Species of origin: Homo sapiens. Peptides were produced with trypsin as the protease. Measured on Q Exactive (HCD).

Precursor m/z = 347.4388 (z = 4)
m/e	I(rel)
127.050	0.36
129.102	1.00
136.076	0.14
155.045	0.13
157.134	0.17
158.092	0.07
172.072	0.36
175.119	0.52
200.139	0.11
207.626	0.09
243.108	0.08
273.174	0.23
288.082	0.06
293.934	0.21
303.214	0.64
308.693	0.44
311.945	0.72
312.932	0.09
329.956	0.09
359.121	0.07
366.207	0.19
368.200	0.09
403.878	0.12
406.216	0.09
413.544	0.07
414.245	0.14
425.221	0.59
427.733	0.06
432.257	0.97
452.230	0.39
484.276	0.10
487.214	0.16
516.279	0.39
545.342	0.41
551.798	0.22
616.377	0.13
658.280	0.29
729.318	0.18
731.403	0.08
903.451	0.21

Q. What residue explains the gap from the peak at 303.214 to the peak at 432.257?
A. A residue mass of 129.043, that of glutamate (E), matches the observed gap of 129.043.

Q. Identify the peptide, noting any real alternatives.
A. IGNAKGDDALEKR
Assignment confidence: firm

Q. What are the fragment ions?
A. 158.092 (y(1)-NH3), 172.072 (GN internal), 175.119 (y(1)), 200.139 (AK internal), 207.626 (y(3)-H2O²⁺), 243.108 (GNA internal), 273.174 (y(4)²⁺), 288.082 (GDD internal), 303.214 (y(2)), 308.693 (y(5)²⁺), 359.121 (GDDA internal), 366.207 (y(6)²⁺), 368.200 (y(10)³⁺), 406.216 (y(11)³⁺), 414.245 (y(3)-H2O), 425.221 (y(12)³⁺), 432.257 (y(3)), 452.230 (y(8)²⁺), 516.279 (y(9)²⁺), 545.342 (y(4)), 551.798 (y(10)²⁺), 616.377 (y(5)), 731.403 (y(6)), 903.451 (y(8))

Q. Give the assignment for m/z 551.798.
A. The identity of the m/z 551.798 peak is y(10)²⁺: the last 10 residues (AKGDDALEKR), charge 2+.

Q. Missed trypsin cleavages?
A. 2 found, after K5 and K12.